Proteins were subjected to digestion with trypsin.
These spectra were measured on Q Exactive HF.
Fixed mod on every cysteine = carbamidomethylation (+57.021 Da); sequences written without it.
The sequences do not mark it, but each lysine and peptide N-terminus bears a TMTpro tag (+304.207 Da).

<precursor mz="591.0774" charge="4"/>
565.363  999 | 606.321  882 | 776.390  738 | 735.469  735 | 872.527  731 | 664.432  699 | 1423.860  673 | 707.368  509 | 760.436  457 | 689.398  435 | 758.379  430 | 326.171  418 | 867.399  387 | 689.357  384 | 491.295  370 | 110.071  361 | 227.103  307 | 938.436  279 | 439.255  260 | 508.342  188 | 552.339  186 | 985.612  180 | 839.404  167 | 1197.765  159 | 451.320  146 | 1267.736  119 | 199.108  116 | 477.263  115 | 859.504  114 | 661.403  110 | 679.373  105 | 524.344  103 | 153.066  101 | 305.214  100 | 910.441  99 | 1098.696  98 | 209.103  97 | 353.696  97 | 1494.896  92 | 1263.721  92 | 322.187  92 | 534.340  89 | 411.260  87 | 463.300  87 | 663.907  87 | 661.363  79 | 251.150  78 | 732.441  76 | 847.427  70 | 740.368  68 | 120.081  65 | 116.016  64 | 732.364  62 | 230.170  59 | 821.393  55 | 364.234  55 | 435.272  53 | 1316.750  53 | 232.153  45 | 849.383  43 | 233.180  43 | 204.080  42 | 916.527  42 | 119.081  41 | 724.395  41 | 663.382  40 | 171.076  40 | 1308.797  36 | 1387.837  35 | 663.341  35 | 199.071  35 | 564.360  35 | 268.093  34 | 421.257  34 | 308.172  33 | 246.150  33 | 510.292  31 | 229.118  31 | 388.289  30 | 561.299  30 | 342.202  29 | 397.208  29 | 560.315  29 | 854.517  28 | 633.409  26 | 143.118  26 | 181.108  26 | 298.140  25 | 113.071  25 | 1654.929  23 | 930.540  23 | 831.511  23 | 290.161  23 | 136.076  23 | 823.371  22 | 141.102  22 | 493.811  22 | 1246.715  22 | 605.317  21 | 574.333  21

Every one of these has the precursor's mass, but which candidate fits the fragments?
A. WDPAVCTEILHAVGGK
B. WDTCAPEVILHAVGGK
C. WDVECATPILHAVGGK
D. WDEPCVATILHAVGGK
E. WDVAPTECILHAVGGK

The peptide is WDTCAPEVILHAVGGK (B). Matching b and y ions: 10 for A, 18 for B, 10 for C, 10 for D and 10 for E.

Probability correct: 0.99
Interpreted peaks: imm. H (110.071), HA-CO internal (181.108), PE-CO internal (199.108), HA internal (209.103), PE internal (227.103), EV internal (229.118), LH internal (251.150), APE internal (298.140), cleaved tag (305.214), HAV internal (308.172), LHA internal (322.187), PEV internal (326.171), EVI internal (342.202), ILH internal (364.234), APEV internal (397.208), LHAV internal (421.257), ILHA internal (435.272), PEVI internal (439.255), y1 (451.320), a1 (463.300), b1 (491.295), y2 (508.342), PEVIL internal (552.339), y3 (565.363), b2 (606.321), y10++ (663.907), y4 (664.432), a3 (679.373), b3-H2O (689.357), PEVILH internal (689.398), b3 (707.368), y5 (735.469), a4 (839.404), b4-H2O (849.383), b4 (867.399), y6 (872.527), a5 (910.441), b5 (938.436), y7 (985.612), y8 (1098.696), y9 (1197.765), y10-H2O (1308.797), y11 (1423.860), y12 (1494.896), y13 (1654.929)